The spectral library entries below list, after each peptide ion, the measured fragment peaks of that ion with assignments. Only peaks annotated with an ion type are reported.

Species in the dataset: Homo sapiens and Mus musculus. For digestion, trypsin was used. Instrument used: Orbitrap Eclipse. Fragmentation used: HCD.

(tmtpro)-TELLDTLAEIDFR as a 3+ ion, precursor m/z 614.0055
120.081  70 <Imm-F>
157.134  19 <internal LA-CO>
158.092  68 <y1-NH3>
173.092  34 <internal AE-CO>
175.119  160 <y1>
185.129  25 <internal LA>
187.144  70 <internal TL-CO>
189.087  30 <internal DT-CO>
197.129  34 <internal TL-H2O>
199.071  54 <internal DT-H2O>
201.087  76 <internal AE>
215.139  43 <internal TL>
217.082  41 <internal DT>
229.118  82 <internal LD>
235.108  62 <internal DF-CO>
263.103  27 <internal DF>
305.161  115 <y2-NH3>
305.215  34 <cleaved tag>
312.156  76 <internal LDT-H2O>
314.172  29 <internal LAE>
322.188  999 <y2>
330.166  22 <internal LDT>
342.203  20 <internal LLD>
406.262  113 <b1>
420.188  42 <y3-NH3>
429.198  19 <internal AEID>
437.215  71 <y3>
507.310  72 <a2>
517.294  43 <b2-H2O>
535.305  788 <b2>
550.299  122 <y4>
620.394  134 <a3>
630.379  40 <b3-H2O>
648.389  931 <b3>
661.331  26 <y5-H2O>
679.341  187 <y5>
733.478  27 <a4>
750.378  463 <y6>
761.473  182 <b4>
863.462  111 <y7>
876.499  313 <b5>
959.536  150 <b6-H2O>
964.509  61 <y8>
977.547  80 <b6>
1061.525  28 <y9-H2O>
1079.536  67 <y9>
Confidence: secure

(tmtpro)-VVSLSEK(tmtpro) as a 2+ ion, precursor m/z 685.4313
305.215  570 <cleaved tag>
376.288  501 <a1>
404.283  999 <b1>
434.257  30 <y5 2+>
451.320  414 <y1>
503.351  236 <b2>
572.373  48 <b3-H2O>
580.363  99 <y2>
590.383  213 <b3>
667.395  194 <y3>
675.473  53 <a4>
703.467  103 <b4>
772.488  27 <b5-H2O>
780.479  72 <y4>
790.498  84 <b5>
867.510  154 <y5>
919.537  82 <b6>
966.571  193 <y6>
Confidence: secure

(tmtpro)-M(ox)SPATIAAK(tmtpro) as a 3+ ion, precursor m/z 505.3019
187.144  217 <internal TI-CO>
215.139  64 <internal TI>
252.134  237 <internal PAT-H2O>
270.145  134 <internal PAT>
305.214  324 <cleaved tag>
451.320  978 <y1>
452.250  431 <b1>
475.284  240 <b2-CH4SO>
511.287  101 <a2>
521.271  251 <b2-H2O>
522.357  919 <y2>
539.282  999 <b2>
593.394  769 <y3>
643.373  178 <b4-CH4SO>
679.377  93 <a4>
706.478  85 <y4>
707.371  425 <b4>
744.421  163 <b5-CH4SO>
780.421  73 <a5>
790.408  671 <b5-H2O>
808.419  456 <b5>
Confidence: secure

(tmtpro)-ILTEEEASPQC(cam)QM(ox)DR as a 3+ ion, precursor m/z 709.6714
158.092  37 <y1-NH3>
175.119  347 <y1>
198.124  60 <internal PQ-CO>
213.087  78 <internal TE-H2O>
226.119  175 <internal PQ>
231.098  156 <internal TE>
241.082  247 <internal EE-H2O>
259.092  213 <internal EE>
289.096  64 <internal QC(cam)>
290.146  88 <y2>
305.215  142 <cleaved tag>
360.140  61 <internal TEE>
373.183  54 <y3-CH4SO>
386.149  56 <internal PQC(cam)>
390.304  232 <a1>
418.163  42 <y6-H2O 2+>
418.299  784 <b1>
437.181  49 <y3>
443.695  102 <y7-CH4SO 2+>
475.695  136 <y7 2+>
501.242  87 <y4-CH4SO>
514.208  42 <internal PQC(cam)Q>
531.383  674 <b2>
565.240  60 <y4>
614.420  326 <b3-H2O>
632.430  426 <b3>
661.272  307 <y5-CH4SO>
725.270  159 <y5>
733.478  87 <a4>
743.462  118 <b4-H2O>
761.473  758 <b4>
789.330  216 <y6-CH4SO>
836.303  55 <y6-NH3>
853.329  105 <y6>
862.520  69 <a5>
886.383  999 <y7-CH4SO>
890.515  511 <b5>
950.381  218 <y7>
973.415  297 <y8-CH4SO>
991.563  45 <a6>
1019.557  224 <b6>
1037.412  64 <y8>
1044.452  149 <y9-CH4SO>
1090.594  63 <b7>
1173.496  63 <y10-CH4SO>
Confidence: secure

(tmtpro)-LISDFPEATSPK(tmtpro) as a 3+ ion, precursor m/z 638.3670
120.081  297 <Imm-F>
199.108  160 <internal PE-CO>
227.103  316 <internal PE>
274.690  144 <y2 2+>
298.140  129 <internal PEA>
305.214  149 <cleaved tag>
390.304  62 <a1>
418.299  293 <b1>
451.320  445 <y1>
531.383  186 <b2>
548.373  797 <y2>
618.415  64 <b3>
635.405  140 <y3>
682.859  124 <y10-H2O 2+>
715.431  32 <b4-H2O>
733.441  999 <b4>
736.452  59 <y4>
807.489  43 <y5>
852.514  172 <a5>
880.509  490 <b5>
1364.713  31 <y10-H2O>
Confidence: secure